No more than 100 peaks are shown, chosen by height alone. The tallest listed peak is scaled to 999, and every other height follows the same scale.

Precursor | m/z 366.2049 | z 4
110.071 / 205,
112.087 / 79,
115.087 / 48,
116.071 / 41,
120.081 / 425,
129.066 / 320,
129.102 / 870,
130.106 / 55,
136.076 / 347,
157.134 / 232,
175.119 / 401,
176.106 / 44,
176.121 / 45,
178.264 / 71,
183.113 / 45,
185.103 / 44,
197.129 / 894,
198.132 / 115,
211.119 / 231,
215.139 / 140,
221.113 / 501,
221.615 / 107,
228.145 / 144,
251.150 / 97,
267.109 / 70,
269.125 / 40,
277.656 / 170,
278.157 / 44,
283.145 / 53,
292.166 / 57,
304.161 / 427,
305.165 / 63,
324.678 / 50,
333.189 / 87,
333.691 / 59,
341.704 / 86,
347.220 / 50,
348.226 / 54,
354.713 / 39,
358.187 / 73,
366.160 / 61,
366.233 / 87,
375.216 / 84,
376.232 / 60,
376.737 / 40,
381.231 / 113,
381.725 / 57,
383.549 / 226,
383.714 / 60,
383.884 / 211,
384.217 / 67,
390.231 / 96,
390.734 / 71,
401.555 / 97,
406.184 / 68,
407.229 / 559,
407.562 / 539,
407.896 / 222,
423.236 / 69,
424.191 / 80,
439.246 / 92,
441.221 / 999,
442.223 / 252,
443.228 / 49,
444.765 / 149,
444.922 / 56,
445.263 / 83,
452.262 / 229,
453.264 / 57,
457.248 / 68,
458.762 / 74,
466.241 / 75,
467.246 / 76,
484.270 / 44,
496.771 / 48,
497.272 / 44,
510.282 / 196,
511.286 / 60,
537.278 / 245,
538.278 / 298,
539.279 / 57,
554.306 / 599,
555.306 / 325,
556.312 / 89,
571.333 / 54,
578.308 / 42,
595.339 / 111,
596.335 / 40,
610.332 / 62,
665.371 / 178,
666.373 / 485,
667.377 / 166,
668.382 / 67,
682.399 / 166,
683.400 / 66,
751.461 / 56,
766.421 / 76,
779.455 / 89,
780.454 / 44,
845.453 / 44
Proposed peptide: EIARFYKLHER
Probability: 99%
Chemical formula: C67H104N20O17 | Calculated mass: 1460.7888 Da | Precursor error: +1.1 ppm | Intensity explained: 60% | Bond coverage: 10 of 10
Annotated peaks:
175.119 → y1
304.161 → y2
441.221 → y3
221.113 → y3++
554.306 → y4
277.656 → y4++
682.399 → y5
341.704 → y5++
423.236 → y6++
496.771 → y7++
383.549 → y8+++
407.229 → y9+++
444.922 → y10+++
424.191 → y3-NH3
537.278 → y4-NH3
665.371 → y5-NH3
333.189 → y5-NH3++
452.262 → b4-H2O
215.139 → a2
228.145 → internal-AR
251.150 → internal-LH
267.109 → internal-HE
292.166 → internal-YK
375.216 → internal-ARF
538.278 → internal-ARFY
595.339 → internal-RFYK
110.071 → imm(H)
112.087 → imm(R-NH3)
120.081 → imm(F)
136.076 → imm(Y)
176.121 → y1 M+1
221.615 → y3++ M+1
278.157 → y4++ M+1
305.165 → y2 M+1
333.691 → y5-NH3++ M+1
383.884 → y8+++ M+1
384.217 → y8+++ M+2
407.562 → y9+++ M+1
407.896 → y9+++ M+2
442.223 → y3 M+1
443.228 → y3 M+2
453.264 → b4-H2O M+1
497.272 → y7++ M+1
539.279 → internal-ARFY M+1
555.306 → y4 M+1
556.312 → y4 M+2
683.400 → y5 M+1

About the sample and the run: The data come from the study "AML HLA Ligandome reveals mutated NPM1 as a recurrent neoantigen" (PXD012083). The sample was obtained from Homo sapiens. Conditions of this sample: clinical group: acute myeloid leukemia; extract: HLA-bound peptides (immunoprecipitation). Take into account that no protease digestion was applied to these peptides. Spectra were acquired by HCD fragmentation.